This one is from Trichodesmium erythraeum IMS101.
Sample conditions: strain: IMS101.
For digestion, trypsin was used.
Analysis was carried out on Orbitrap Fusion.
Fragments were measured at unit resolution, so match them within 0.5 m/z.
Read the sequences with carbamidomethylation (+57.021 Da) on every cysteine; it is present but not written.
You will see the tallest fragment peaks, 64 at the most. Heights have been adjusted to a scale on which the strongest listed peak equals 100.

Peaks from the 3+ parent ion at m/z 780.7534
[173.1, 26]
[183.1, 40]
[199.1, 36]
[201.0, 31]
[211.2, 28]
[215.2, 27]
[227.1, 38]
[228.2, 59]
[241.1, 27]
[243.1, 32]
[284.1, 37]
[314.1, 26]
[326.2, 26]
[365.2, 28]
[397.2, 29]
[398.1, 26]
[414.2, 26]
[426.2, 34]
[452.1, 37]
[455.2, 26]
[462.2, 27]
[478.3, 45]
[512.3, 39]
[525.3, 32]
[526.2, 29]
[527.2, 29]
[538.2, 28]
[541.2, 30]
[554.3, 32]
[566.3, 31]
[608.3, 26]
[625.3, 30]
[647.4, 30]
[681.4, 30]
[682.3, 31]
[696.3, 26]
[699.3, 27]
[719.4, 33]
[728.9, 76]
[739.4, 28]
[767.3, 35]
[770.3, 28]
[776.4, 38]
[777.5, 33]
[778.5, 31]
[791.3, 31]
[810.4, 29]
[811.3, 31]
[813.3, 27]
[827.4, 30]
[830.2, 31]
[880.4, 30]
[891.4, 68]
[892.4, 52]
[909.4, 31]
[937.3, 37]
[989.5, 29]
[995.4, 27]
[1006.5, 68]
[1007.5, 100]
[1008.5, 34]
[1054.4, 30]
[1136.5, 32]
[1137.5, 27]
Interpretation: ILVGPGENAGVVDLDN[Deamidated]GLQLAFK (strong)
PTMs: deamidation on N16
Molecular formula: C105H170N26O34
Monoisotopic mass: 2339.2373 Da
Precursor error: +0.5 ppm
Explained intensity: 29%
Bonds covered: 10 of 22
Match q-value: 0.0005
Protein match: Phosphoribosylformylglycinamidine synthase subunit PurL (purL, Q111N1)
Residues: 67-89
Organism: Trichodesmium erythraeum
Peak labels: 1007.5 b11, 891.4 y8, 1006.5 y9, 478.3 y4, 227.1 b2, 776.4 y7, 199.1 a2, 1008.5 b11+i, 719.4 y6, 554.3 b12^2, 811.3 b17^2, 989.5 b11-18 or y9-17, 365.2 y3, 462.2 b5-18, 326.2 b3